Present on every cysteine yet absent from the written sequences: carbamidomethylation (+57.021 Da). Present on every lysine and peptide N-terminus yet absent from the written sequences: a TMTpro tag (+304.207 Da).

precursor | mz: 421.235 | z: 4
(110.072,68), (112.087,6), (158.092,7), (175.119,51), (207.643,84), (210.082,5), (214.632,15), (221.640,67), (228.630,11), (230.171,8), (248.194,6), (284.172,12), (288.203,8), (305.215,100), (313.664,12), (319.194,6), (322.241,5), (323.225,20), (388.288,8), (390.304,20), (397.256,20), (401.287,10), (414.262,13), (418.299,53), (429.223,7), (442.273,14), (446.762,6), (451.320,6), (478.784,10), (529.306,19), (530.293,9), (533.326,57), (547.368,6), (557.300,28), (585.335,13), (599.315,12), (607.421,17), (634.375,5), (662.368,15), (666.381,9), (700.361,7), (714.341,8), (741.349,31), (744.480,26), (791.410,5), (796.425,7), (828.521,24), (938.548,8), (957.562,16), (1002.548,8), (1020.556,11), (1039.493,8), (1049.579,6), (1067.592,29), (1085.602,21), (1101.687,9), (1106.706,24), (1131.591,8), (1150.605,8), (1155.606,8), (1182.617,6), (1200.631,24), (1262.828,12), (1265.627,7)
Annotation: {"y1 +R": 175.12, "y2 +K": 607.42, "y3 +H": 744.48, "y5 +EM[Oxidation]": 1020.56, "b1 +L": 418.30, "b2 +D": 533.33, "b3 +E": 662.37, "b4 +E": 791.41, "y1-NH3": 158.09, "y5-H2O": 1002.55, "y6-CH4SO": 1085.60, "y6-H2O": 1131.59, "y7-CH4SO": 1200.63, "a1": 390.30, "a3": 634.38, "immonium H": 110.07, "immonium R-NH3": 112.09, "tag ion": 305.22}
Leading candidate: LDEEM[Oxidation]HKR
Match confidence: 99%
Modified residues: oxidation on M5 | Explained intensity: 43% | Taxon: Python bivittatus | Neutral mass: 1680.911 Da | Stretches of unproven order: none

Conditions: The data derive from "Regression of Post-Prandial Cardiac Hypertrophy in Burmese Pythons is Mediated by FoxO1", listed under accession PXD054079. The analysed material came from Python bivittatus. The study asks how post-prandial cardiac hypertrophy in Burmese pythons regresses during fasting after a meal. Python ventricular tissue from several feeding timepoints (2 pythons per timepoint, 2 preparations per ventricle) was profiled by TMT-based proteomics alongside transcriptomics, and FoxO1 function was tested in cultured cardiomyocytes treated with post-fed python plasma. Conditions of this sample: material: heart ventricle tissue; mixed: pooled feeding timepoints (TMT multiplex). Digestion protease: trypsin. Instrument | Q Exactive HF-X. Processing: isotope clusters collapsed and converted to charge 1; other peaks left as measured.